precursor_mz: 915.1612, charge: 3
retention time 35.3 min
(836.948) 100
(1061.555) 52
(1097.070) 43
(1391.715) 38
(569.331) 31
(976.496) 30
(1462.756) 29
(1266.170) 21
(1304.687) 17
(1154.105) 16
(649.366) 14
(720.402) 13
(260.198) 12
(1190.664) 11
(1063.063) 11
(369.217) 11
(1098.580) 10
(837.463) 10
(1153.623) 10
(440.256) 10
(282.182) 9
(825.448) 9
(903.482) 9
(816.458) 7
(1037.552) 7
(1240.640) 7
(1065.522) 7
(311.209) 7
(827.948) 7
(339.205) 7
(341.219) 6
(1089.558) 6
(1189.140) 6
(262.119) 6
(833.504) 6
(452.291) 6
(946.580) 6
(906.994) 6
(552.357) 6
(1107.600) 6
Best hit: VLGPALAGLPDAEREAMLEQLPPDLK (fairly high, 90%)
Mods: none | Calculated mass: 2742.4626 Da | Error: -0.3 ppm | Backbone bonds with an ion: 8 of 25 | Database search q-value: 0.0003 | Protein's organism: Myxococcus xanthus | Residues the ladder does not order: V1-L2, G3-P4, G8-L9, P10-L21, P22-D24, L25-K26
Assignments:
- 260.20: y2
- 282.18: internal PAL
- 339.21: internal QLP
- 569.33: y5
- 976.50: y17(2+)
- 1061.56: y19(2+)
- 1097.07: y20(2+)
- 1153.62: y21(2+)
- 1189.14: y22(2+)
- 1266.17: y24(2+)

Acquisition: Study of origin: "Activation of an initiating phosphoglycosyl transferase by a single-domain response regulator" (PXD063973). The sample under study is from Myxococcus xanthus DK 1622. The sample: strain: DK1622 background; material: cells. The digesting enzyme was trypsin. Fragmentation: HCD; instrument: Orbitrap Exploris 480.